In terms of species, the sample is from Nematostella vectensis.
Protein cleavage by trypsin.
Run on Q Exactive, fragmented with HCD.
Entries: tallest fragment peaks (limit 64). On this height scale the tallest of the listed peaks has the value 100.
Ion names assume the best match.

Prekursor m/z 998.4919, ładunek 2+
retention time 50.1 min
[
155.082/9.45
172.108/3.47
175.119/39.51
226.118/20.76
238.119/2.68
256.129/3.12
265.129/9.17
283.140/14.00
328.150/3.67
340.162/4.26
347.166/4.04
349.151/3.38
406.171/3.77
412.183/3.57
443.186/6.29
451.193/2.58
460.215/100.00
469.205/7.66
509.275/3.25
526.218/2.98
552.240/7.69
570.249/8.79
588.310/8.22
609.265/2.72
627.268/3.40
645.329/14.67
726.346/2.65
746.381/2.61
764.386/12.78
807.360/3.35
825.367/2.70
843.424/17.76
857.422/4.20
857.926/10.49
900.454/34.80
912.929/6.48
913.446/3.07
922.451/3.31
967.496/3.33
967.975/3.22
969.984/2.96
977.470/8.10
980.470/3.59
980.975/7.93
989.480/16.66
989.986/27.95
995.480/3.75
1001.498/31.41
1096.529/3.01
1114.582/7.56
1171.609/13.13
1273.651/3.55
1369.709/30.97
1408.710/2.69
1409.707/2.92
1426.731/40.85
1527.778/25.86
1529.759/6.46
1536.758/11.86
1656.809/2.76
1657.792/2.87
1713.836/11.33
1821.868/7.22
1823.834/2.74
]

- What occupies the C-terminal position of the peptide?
  R, arginine.

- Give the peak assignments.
    175.119 y1 +R
  347.166 y3 +GD
  460.215 y4 +P(+15.99)
  588.310 y5 +K
  645.329 y6 +G
  746.381 y7 +T
  843.424 y8 +P
  900.454 y9 +G
  1001.498 y10 +T
  1114.582 y11 +L
  1171.609 y12 +G
  1369.709 y14 +PT
  1426.731 y15 +G
  1527.778 y16 +T
  764.386 y16++
  1656.809 y17 +E
  1713.836 y18 +G
  857.422 y18++
  969.984 y20++ +PQ
  155.082 b2 +GP
  283.140 b3 +Q
  340.162 b4 +G
  469.205 b5 +E
  570.249 b6 +T
  627.268 b7 +G
  825.367 b9 +PT
  995.480 b11 +GL
  1096.529 b12 +T
  1536.758 b17
  1821.868 b20 +P(+15.99)GD
  443.186 y4-NH3
  1408.710 y15-H2O
  1409.707 y15-NH3
  912.929 y19-NH3++
  265.129 b3-H2O
  451.193 b5-H2O
  552.240 b6-H2O
  609.265 b7-H2O
  807.360 b9-H2O
  977.470 b11-H2O
  989.480 precursor-H2O++
  989.986 precursor-NH3++
  226.118 internal-PQ
  238.119 internal-TGP-H2O
  256.129 internal-TGP
  412.183 internal-PQGE

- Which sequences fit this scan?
  GPQGETGPTGLTGPTGKP(+15.99)GDR - 0.90

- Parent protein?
  Uncharacterized protein (NEMVEDRAFT_v1g204742, A7S046), residues 642 to 662.